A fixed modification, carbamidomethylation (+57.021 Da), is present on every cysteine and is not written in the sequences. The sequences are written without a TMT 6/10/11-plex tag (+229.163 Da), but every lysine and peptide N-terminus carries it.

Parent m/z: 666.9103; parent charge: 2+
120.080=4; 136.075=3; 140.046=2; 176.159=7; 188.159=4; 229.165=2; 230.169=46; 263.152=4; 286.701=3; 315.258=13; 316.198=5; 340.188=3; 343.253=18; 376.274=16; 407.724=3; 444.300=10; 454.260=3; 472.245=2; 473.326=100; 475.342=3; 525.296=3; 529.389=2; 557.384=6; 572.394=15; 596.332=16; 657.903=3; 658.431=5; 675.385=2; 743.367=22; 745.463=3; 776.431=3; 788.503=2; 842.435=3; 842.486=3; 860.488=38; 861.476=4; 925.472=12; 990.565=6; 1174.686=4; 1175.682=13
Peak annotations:
mz,ion
376.274,y1+ +K
473.326,y2+ +P
675.385,y4+ +SD
776.431,y5+ +T
990.565,y7+ +TL
343.253,b1+ +I
444.300,b2+ +T
557.384,b3+ +L
658.431,b4+ +T
745.463,b5+ +S
860.488,b6+ +D
842.486,b6-H2O+
315.258,a1+
529.389,a3+
657.903,parent-H2O++
230.169,intact tag
Interpretation: ITLTSDPK
Match confidence: confident, 99%
Other contenders: none
PTMs: only the fixed ones; Formula: C54[13C]8H107N11[15N]2O18; Mass error: -0.4 ppm; Intensity explained: 66%; Bond coverage: 7 of 7; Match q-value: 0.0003; Measured neutral mass: 1331.806 Da; Residues the ladder does not order: none

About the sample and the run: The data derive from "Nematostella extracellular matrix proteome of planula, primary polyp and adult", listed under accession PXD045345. Organism: Nematostella vectensis. Sample details: material: decellularized mesoglea (extracellular matrix). The proteins were cleaved with trypsin. The mass spectrometer was Q Exactive.